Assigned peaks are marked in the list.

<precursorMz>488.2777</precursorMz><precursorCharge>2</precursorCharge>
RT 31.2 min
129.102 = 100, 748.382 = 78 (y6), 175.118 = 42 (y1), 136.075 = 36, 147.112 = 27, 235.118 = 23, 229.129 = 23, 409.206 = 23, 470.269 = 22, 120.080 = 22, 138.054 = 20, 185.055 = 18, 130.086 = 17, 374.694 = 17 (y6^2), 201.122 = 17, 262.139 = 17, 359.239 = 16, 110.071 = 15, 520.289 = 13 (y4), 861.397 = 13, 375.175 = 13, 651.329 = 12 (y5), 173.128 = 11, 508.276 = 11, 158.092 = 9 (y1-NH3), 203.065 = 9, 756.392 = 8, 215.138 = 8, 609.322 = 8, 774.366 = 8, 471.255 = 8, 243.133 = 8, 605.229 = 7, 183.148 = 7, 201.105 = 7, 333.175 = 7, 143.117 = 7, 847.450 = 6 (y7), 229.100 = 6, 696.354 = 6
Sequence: KVPMMTLR [very high, 99%]
Molecular formula: C42H78N12O10S2 | Precursor error: +0.3 ppm | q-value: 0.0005

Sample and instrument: enzyme=trypsin. MS/MS acquired on Q Exactive HF-X.